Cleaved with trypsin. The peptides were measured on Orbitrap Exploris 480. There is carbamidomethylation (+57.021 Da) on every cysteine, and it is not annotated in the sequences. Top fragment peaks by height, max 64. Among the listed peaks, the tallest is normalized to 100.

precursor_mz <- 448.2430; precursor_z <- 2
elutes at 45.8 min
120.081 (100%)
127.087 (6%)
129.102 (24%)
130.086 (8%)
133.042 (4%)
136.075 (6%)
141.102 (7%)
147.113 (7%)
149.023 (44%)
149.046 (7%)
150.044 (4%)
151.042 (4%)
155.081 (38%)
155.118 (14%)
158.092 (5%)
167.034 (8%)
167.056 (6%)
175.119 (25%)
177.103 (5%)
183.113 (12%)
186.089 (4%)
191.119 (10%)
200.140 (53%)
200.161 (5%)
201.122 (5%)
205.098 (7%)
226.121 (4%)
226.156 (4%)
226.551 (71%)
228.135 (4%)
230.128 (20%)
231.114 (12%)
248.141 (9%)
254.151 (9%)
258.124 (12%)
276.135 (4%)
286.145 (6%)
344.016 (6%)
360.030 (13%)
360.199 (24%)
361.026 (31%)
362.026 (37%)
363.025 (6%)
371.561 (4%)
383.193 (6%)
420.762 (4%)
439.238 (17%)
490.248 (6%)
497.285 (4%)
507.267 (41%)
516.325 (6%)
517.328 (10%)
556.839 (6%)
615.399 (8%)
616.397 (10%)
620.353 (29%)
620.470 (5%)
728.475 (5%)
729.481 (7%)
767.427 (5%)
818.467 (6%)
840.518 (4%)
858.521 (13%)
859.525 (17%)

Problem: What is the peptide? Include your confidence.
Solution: QFIFGQR, 0.95

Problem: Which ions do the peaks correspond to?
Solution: 175.119 y(1) | 360.199 y(3) | 507.267 y(4) | 620.353 y(5) | 767.427 y(6) | 276.135 b(2) | 158.092 y(1)-NH3 | 258.124 b(2)-H2O | 248.141 a(2) | 439.238 p-H2O++ | 120.081 imm(F)